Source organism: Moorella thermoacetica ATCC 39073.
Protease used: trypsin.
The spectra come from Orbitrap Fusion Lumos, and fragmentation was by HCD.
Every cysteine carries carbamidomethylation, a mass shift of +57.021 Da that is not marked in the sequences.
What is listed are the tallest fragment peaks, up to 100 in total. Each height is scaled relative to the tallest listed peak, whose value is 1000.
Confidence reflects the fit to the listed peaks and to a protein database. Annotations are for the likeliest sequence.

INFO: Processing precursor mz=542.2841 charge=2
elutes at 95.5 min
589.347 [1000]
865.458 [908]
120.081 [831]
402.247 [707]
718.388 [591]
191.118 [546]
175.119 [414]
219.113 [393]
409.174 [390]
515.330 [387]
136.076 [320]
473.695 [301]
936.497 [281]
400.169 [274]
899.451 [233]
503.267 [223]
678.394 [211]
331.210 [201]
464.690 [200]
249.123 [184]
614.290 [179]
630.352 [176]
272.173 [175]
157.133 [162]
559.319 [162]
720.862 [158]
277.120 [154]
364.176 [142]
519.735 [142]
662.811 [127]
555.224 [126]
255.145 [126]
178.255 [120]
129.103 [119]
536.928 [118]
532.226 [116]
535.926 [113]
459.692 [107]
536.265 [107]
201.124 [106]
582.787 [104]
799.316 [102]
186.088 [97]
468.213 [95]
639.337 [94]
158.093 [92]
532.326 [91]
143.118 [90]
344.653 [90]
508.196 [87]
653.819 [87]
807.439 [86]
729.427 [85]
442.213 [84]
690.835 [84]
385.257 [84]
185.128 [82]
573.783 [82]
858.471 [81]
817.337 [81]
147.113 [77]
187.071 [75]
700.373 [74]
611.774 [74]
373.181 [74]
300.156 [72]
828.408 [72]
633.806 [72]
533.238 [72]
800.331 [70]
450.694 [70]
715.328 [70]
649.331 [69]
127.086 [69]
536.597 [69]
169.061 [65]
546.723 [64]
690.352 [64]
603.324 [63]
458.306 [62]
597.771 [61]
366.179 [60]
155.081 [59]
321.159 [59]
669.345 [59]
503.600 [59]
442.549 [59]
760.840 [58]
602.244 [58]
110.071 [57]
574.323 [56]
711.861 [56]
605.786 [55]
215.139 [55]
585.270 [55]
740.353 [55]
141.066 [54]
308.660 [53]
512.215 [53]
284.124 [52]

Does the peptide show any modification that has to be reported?
None to report.

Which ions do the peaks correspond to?
y1 +R 175.119, y2 +P 272.173, y3 +L 385.257, y4 +F 532.326, y5 +G 589.347, y6 +E 718.388, y7 +F 865.458, y8 +A 936.497, b2 +FA 219.113, b3 +F 366.179, y1-NH3 158.093, y2-NH3 255.145, y6-H2O 700.373, a2 191.118, Imm-F 120.081

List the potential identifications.
FAFEGFLPR (99%)

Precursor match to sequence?
The error is -1.2 ppm relative to the theoretical m/z of 542.2847.

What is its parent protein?
Ribosomal RNA small subunit methyltransferase I (rsmI, Q2RMF4), residues 129 to 137 (shared; other genes: 1).

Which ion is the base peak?
Peak m/z 589.347 -> y5: the last 5 residues (GFLPR), charge 1+.

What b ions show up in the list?
b2 and b3.